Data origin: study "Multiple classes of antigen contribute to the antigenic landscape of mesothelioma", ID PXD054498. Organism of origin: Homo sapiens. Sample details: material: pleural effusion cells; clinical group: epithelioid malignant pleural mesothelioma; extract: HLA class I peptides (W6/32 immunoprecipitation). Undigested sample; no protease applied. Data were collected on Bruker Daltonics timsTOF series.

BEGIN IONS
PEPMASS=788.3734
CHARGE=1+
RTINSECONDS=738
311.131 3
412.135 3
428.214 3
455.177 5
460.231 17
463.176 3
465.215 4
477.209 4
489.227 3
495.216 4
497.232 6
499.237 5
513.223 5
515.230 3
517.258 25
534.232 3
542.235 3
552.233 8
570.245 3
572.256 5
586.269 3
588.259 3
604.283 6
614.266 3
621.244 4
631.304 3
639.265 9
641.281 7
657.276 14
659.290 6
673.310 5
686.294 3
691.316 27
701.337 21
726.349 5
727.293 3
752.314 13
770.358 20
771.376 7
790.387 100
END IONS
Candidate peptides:
#1 SPSGPSGSL: 99%
Calculated monoisotopic mass: 787.3712 Da | Mass error: -6.4 ppm | Cleavages seen: 7 of 8 | Species: Homo sapiens
Peak annotations: 517.258 (y(6)), 701.337 (y(8)), 770.358 (parent-H2O), 460.231 (y(5)), 657.276 (b(8)), 639.265 (b(8)-H2O), 552.233 (b(7)-H2O), 604.283 (y(7)), 513.223 (b(6)), 495.216 (b(6)-H2O), 570.245 (b(7)), 311.131 (b(4)-H2O), 586.269 (y(7)-H2O)